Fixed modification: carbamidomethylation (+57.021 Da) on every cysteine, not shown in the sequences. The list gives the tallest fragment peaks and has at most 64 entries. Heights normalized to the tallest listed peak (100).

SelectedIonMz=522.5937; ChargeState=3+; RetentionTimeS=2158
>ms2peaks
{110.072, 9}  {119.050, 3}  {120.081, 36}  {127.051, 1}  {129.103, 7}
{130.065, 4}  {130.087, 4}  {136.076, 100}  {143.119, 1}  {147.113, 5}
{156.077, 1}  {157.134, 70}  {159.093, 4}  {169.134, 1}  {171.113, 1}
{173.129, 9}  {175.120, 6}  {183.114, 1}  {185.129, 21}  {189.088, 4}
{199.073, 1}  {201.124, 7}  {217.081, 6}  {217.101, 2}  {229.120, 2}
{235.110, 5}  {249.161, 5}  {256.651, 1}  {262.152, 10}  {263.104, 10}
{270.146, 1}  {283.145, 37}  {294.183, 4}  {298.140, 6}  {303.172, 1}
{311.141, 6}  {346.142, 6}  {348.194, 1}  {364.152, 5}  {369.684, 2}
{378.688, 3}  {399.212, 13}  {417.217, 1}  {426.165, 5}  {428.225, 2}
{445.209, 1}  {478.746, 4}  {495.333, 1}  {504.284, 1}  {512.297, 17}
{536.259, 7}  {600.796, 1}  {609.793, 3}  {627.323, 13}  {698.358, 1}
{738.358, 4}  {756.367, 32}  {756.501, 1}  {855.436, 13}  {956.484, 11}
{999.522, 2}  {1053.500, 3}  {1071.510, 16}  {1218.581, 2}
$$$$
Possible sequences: {"ALYFDTVEDIHSR": "high, 99%"}
Precursor mass error: +4.5 ppm; Matched intensity: 89%
Peaks accounted for:
110.072 → imm(H)
120.081 → imm(F)
136.076 → imm(Y)
157.134 → a2
173.129 → TV-CO internal
175.120 → y1
183.114 → TV-H2O internal
185.129 → b2
189.088 → DT-CO internal
199.073 → DT-H2O internal
201.124 → TV internal
217.081 → DT internal
229.120 → VE internal
235.110 → FD-CO internal
256.651 → y4(2+)
262.152 → y2
263.104 → FD internal
283.145 → YF-CO internal
311.141 → YF internal
346.142 → FDT-H2O internal
348.194 → b3
364.152 → FDT internal
369.684 → y6-H2O(2+)
378.688 → y6(2+)
399.212 → y3
426.165 → YFD internal
428.225 → y7(2+)
478.746 → y8(2+)
512.297 → y4
536.259 → y9(2+)
609.793 → y10(2+)
627.323 → y5
738.358 → y6-H2O
756.367 → y6
855.436 → y7
956.484 → y8
1053.500 → y9-H2O
1071.510 → y9
1218.581 → y10

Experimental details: Protein cleavage by trypsin. Acquisition instrument: Q Exactive HF.